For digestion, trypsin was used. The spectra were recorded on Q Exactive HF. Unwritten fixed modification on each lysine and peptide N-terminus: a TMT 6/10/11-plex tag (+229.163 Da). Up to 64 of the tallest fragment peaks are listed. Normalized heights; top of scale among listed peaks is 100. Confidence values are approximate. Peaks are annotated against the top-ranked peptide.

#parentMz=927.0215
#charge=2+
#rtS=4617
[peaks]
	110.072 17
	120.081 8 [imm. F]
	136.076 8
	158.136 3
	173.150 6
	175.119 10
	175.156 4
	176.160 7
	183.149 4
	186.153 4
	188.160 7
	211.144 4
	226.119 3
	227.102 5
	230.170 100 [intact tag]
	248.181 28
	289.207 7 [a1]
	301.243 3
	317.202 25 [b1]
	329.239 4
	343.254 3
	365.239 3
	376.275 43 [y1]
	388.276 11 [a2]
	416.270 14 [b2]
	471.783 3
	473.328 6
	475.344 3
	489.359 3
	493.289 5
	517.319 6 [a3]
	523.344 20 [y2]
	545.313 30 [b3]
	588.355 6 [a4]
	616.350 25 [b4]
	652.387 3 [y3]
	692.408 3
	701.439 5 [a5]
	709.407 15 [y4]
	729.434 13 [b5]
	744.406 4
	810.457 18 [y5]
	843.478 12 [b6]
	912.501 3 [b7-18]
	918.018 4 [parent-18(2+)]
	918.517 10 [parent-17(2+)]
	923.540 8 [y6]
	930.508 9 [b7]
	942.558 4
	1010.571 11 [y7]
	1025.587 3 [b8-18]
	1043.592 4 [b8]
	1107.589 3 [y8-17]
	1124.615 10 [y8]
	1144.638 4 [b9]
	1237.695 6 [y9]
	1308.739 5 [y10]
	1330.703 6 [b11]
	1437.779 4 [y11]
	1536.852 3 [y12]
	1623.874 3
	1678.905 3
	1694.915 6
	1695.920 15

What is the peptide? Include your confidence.
SVEALNSLTGEFK - secure, 99%

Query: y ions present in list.
y1, y2, y3, y4, y5, y6, y7, y8, y9, y10, y11 and y12.

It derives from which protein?
Creatine kinase M-type (CKM, F7BR99), residues 158 to 170.